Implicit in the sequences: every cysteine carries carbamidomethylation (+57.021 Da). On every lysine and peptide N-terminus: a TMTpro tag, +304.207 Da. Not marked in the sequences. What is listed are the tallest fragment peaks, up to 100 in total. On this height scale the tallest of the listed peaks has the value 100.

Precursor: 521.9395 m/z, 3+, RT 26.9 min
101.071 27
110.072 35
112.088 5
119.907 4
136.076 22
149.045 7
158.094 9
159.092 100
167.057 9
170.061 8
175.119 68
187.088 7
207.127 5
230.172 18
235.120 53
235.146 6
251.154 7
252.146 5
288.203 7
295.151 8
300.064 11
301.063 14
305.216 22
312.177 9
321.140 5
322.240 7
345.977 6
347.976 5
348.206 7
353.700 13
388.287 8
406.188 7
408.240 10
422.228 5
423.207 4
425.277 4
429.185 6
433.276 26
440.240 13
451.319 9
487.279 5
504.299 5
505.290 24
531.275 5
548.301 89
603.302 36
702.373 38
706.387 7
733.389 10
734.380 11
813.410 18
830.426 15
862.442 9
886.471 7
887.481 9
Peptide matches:
1) QDWQVYQHR | confident
Chemical formula: C64[13C]7H103N19[15N]2O19; Theoretical neutral mass: 1562.7915 Da; Bonds covered: 8 of 8; Protein match: Nesprin-1 (Syne1, Q6ZWR6); Neutral mass: 1562.797 Da; Residues whose order the peaks leave open: none
Labelled peaks: 101.071 imm Q, 110.072 imm H, 112.088 imm R-NH3, 136.076 imm Y, 158.094 y1-NH3, 159.092 imm W, 175.119 y1, 295.151 y2-NH3, 305.216 intact tag, 312.177 y2, 422.228 y3-H2O, 423.207 y3-NH3, 433.276 b1, 440.240 y3, 531.275 b2-NH3, 548.301 b2, 603.302 y4, 702.373 y5, 706.387 a3, 734.380 b3, 813.410 y6-NH3, 830.426 y6, 862.442 b4

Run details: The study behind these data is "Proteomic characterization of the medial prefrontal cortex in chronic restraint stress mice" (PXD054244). The sample was prepared from Mus musculus. Peptides were produced with trypsin as the protease. These spectra were measured on Orbitrap Fusion Lumos.